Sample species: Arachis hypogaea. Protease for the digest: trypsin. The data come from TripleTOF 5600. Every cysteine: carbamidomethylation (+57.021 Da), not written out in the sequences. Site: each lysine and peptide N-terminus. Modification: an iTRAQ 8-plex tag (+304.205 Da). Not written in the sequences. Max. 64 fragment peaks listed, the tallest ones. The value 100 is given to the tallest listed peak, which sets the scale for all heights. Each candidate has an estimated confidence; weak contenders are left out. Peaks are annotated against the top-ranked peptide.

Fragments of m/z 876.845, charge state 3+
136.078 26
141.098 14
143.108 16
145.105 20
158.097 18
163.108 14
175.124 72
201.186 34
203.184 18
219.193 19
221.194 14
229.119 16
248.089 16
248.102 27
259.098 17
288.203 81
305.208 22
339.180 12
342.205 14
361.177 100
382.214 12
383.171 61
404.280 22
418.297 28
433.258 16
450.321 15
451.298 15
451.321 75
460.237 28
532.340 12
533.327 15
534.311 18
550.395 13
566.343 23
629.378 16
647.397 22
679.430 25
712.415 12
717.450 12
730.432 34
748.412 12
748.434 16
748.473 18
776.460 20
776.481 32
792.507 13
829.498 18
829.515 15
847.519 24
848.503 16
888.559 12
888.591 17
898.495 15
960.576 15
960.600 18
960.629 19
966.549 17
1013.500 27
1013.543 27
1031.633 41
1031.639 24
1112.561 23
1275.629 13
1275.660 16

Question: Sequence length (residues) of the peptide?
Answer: Peptide length = 19 residues.

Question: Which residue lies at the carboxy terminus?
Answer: The residue is lysine (K).

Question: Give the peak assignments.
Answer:
| m/z | ion |
|---|---|
| 451.32 | y1+ |
| 566.34 | y2+ |
| 679.43 | y3+ |
| 792.51 | y4+ |
| 534.31 | b2+ |
| 647.40 | b3+ |
| 847.52 | b5+ |
| 960.60 | b6+ |
| 1031.64 | b7+ |
| 730.43 | b4-H2O+ |
| 829.52 | b5-H2O+ |

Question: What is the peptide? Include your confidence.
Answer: QTITVLALDNSAMSSLLDK
Match probability: 99%
Alternative assignments: n/a